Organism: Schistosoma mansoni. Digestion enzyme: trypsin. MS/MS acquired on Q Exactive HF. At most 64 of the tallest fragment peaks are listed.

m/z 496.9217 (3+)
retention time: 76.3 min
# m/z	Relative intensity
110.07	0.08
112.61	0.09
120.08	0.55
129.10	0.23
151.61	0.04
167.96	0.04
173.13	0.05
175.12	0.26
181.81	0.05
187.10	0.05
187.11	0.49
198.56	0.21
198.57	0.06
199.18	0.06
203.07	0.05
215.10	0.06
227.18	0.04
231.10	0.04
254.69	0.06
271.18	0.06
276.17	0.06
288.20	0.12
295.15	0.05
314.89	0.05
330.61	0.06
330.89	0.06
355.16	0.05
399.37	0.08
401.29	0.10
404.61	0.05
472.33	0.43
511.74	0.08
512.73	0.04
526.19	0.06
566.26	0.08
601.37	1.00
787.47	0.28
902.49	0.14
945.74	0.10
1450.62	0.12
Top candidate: DVGDSLDSVEALIR (0.99)
Elemental formula: C62H105N17O25; Calculated mass: 1487.7468 Da; Precursor mass error: -2.3 ppm; Source protein: Spectrin alpha chain (A0A5K4F8H0); Species: Schistosoma mansoni; Precursor neutral mass: 1487.743 Da; Order not fixed by the main ion series: D1-V2, G3-L6, S8-V9
Peaks accounted for:
175.12  y1
187.11  a2
199.18  internal LI-CO
203.07  internal DS
215.10  b2
227.18  internal LI
271.18  y2-NH3
288.20  y2
401.29  y3
472.33  y4
601.37  y5
787.47  y7
902.49  y8